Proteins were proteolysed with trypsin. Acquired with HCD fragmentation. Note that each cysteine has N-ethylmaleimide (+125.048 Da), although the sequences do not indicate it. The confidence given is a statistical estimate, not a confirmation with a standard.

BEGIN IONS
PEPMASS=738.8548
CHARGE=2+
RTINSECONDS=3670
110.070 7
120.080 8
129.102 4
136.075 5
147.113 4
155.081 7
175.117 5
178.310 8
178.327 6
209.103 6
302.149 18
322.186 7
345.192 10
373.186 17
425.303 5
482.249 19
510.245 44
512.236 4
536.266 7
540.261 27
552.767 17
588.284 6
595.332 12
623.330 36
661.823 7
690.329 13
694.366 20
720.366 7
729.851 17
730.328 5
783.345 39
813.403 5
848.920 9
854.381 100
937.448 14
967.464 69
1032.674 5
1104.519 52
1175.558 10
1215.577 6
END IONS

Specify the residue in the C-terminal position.
Residue: arginine (R).

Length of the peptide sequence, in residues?
Residue count: 14.

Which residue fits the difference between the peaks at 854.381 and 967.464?
The gap equals 113.083 and corresponds to leucine or isoleucine (L/I), which has a residue mass of 113.084.

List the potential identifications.
  PGFAHLAGADFMSR, probability 0.99

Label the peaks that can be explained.
Imm-H at 110.070 | Imm-F at 120.080 | b2 at 155.081 | y1 at 175.117 | AH internal at 209.103 | b3 at 302.149 | AHL internal at 322.186 | a4 at 345.192 | b4 at 373.186 | a5 at 482.249 | b5 at 510.245 | y4 at 540.261 | y10²⁺ at 552.767 | y11²⁺ at 588.284 | a6 at 595.332 | b6 at 623.330 | y12²⁺ at 661.823 | y13²⁺ at 690.329 | b7 at 694.366 | p-H2O²⁺ at 729.851 | y7 at 783.345 | y8 at 854.381 | b10 at 937.448 | y9 at 967.464 | y10 at 1104.519 | y11 at 1175.558

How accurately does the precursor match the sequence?
The calculated m/z equals 738.8563; accordingly, the error equals -2.0 ppm.

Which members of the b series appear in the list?
b2, b3, b4, b5, b6, b7 and b10.

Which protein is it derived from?
RHTO0S03e03004g1_1 (RHTO0S_03e03004g, A0A061ARV0, Rhodotorula toruloides), residues 441 to 454; it is shared, with other genes numbering 1.